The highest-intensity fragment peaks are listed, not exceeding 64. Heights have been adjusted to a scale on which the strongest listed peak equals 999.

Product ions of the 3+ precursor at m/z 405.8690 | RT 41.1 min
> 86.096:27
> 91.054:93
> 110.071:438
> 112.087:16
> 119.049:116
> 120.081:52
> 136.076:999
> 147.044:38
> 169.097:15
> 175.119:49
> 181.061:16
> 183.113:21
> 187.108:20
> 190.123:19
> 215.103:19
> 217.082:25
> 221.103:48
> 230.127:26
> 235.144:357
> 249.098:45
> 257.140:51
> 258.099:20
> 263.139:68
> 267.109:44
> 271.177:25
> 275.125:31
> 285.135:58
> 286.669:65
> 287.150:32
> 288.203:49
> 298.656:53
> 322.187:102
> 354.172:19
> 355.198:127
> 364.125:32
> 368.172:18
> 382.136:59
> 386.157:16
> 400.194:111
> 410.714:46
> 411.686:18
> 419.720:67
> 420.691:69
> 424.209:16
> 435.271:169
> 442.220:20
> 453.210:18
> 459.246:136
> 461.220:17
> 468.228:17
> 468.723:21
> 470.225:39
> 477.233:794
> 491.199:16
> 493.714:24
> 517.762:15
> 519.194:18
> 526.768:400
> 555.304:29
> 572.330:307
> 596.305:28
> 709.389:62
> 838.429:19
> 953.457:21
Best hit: YVDEHHFRL
ID confidence: 99%
Formula: C56H78N16O15 | Calculated monoisotopic mass: 1214.5833 Da | Mass error: +1.6 ppm | Matched intensity: 81% | Bond coverage: 7 of 8 | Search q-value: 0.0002 | Organism: Homo sapiens | Observed mass: 1214.585 Da
Marked peaks: 136.076: immonium Y, 477.233: y7^2, 110.071: immonium H, 526.768: y8^2, 235.144: a2, 572.330: y4, 435.271: y3, 355.198: y5^2, 400.194: parent-17^3, 263.139: b2, 419.720: y6^2, 286.669: y4^2, 709.389: y5, 382.136: internal DEH, 285.135: internal HF, 120.081: immonium F, 257.140: internal HF-28, 288.203: y2, 410.714: y6-18^2, 249.098: internal EH-18, 267.109: internal EH, 364.125: internal DEH-18, 275.125: internal HH, 555.304: y4-17, 86.096: immonium L/I, 271.177: y2-17, 468.723: y7-17^2, 953.457: y7, 187.108: internal VD-28, 838.429: y6, 215.103: internal VD, 519.194: internal DEHH, 468.228: y7-18^2, 112.087: immonium R-17, 517.762: y8-18^2

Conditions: In terms of species, the sample is from Homo sapiens. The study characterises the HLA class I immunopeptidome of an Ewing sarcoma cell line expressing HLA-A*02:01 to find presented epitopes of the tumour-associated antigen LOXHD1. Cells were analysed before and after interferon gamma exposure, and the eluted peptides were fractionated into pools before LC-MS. Recorded for this sample: run type: fraction series; strain: SK-N-MC expressing HLA-A*02:01; material: cells; health: Ewing sarcoma; treatment: interferon gamma; dose: 100 IU/mL; time: 24 h; extract: HLA class I peptides (bb7.2 immunoprecipitation); fraction: 9. The peptides went into the measurement without being digested by a protease. Fragmentation was carried out by HCD, with Orbitrap Fusion as the instrument.